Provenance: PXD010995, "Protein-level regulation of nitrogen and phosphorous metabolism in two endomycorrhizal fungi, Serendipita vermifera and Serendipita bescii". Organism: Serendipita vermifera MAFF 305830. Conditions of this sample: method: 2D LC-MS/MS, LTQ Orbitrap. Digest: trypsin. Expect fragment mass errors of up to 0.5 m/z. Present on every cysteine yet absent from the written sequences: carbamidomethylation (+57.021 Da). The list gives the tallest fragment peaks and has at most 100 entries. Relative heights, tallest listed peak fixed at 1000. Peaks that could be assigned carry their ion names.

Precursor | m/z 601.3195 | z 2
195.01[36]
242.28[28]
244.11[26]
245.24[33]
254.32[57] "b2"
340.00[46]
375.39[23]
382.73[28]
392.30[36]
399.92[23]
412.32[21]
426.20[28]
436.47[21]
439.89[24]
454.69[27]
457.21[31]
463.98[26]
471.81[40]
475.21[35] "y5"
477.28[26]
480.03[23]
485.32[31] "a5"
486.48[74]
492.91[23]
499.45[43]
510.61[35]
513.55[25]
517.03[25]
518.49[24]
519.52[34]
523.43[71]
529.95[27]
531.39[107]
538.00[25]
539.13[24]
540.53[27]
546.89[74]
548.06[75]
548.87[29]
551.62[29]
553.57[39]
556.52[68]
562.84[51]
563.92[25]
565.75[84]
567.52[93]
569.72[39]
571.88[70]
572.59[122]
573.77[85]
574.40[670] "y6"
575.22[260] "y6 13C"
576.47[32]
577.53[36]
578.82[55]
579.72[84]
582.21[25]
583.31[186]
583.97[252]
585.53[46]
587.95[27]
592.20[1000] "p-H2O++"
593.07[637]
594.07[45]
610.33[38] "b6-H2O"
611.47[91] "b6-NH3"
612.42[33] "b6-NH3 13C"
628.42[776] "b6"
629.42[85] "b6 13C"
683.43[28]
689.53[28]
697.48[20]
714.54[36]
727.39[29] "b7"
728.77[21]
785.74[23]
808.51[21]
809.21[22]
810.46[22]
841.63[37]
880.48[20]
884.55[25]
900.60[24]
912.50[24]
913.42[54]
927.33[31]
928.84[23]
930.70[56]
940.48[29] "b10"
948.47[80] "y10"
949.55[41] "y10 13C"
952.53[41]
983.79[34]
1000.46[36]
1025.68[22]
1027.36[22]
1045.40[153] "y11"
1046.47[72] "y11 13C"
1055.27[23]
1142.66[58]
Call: RPSTADVGGVSR
Match confidence: very strong, 99%
Elemental formula: C48H84N18O18; Theoretical neutral mass: 1200.6211 Da; Matched intensity: 45%; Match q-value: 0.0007; Protein: non-specific serine/threonine protein kinase (M408DRAFT_18349, A0A0C3AQV4); Location: 169-180; Precursor neutral mass: 1200.624 Da; Residues whose order the peaks leave open: S3-D6, G8-V10, S11-R12